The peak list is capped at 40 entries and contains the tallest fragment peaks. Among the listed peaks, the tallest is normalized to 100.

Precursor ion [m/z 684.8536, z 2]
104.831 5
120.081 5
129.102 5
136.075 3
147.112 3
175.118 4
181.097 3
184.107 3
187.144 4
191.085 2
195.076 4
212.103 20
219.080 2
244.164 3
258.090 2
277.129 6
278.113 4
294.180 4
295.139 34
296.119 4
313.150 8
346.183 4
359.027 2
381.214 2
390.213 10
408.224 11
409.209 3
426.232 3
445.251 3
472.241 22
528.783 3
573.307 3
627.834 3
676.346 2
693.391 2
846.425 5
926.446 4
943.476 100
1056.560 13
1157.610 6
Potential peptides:
1. NPTLPC[Carbamidomethyl]LQVGNR, probability 0.99
PTMs: carbamidomethylation on C6
Elemental formula: C57H97N19O18S
Theoretical neutral mass: 1367.6980 Da
Cleavages seen: 9 of 11
Precursor neutral mass: 1367.693 Da
Stretches of unproven order: C6-L7, G10-N11
Interpreted peaks: 175.118 y1; 184.107 a2; 195.076 b2-NH3; 212.103 b2; 258.090 internal-PC[Carbamidomethyl]; 295.139 b3-H2O; 313.150 b3; 346.183 y3; 408.224 b4-H2O; 409.209 b4-NH3; 426.232 b4; 445.251 y4; 472.241 y8++; 528.783 y9++; 573.307 y5; 627.834 y11++; 676.346 precursor-NH3++; 846.425 y7; 926.446 y8-NH3; 943.476 y8; 1056.560 y9; 1157.610 y10

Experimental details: Source species: Marchantia polymorpha. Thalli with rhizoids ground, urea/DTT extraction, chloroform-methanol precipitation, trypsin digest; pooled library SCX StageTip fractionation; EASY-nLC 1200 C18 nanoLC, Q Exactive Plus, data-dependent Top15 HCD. Conditions of this sample: run type: fraction series; material: thallus with rhizoids; pooled conditions: Tak-1, Tak-2, Mpfer-1, Mpmri-1; extract: strong cation exchange fractionation; fraction: SCX fraction 7. Digestion of the proteins employed trypsin. MS instrument: Q Exactive Plus | fragmentation: HCD.